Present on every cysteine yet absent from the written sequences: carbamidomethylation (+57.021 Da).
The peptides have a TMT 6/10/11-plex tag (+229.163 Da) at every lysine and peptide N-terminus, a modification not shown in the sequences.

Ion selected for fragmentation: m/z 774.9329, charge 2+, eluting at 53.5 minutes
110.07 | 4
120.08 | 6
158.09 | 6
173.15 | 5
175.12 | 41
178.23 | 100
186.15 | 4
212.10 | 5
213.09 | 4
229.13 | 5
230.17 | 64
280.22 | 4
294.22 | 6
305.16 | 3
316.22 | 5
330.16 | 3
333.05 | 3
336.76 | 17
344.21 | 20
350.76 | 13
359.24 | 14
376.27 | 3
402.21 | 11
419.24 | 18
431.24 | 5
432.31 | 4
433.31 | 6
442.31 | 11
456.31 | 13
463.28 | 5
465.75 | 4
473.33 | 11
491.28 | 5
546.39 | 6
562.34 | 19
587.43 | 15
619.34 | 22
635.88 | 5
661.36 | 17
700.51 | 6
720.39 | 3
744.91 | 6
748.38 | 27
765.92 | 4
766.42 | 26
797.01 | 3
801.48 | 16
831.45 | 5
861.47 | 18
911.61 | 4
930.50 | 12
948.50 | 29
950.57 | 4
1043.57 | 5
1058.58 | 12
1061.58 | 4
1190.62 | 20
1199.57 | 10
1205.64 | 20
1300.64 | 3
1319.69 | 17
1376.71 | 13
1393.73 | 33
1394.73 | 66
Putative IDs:
- NFQELSLELAR: 99%
Formula: C66[13C]4H114N17[15N]O21
Monoisotopic mass: 1547.8510 Da
Error: +0.1 ppm
Matched intensity: 43%
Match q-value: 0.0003
Precursor neutral mass: 1547.851 Da
Order taken from the database: L9-A10
Peak identities: 175.12 y1+ | 359.24 y3+ | 801.48 y7+ | 1058.58 y9+ | 1205.64 y10+ | 344.21 b1+ | 491.28 b2+ | 619.34 b3+ | 748.38 b4+ | 861.47 b5+ | 948.50 b6+ | 1061.58 b7+ | 1190.62 b8+ | 158.09 y1-NH3+ | 229.13 y2-NH3+ | 1043.57 b7-H2O+ | 316.22 a1+ | 463.28 a2+ | 720.39 a4+ | 765.92 prec-H2O++ | 766.42 prec-NH3++ | 330.16 internal-ELS | 120.08 immonium F | 230.17 whole tag

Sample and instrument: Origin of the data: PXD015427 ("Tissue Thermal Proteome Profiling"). Species: Rattus norvegicus. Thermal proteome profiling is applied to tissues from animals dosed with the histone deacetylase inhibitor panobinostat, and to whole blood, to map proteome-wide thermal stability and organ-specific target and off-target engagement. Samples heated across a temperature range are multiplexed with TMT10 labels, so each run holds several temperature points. Protein digestion was performed with trypsin. Instrument: Q Exactive; fragmentation: HCD.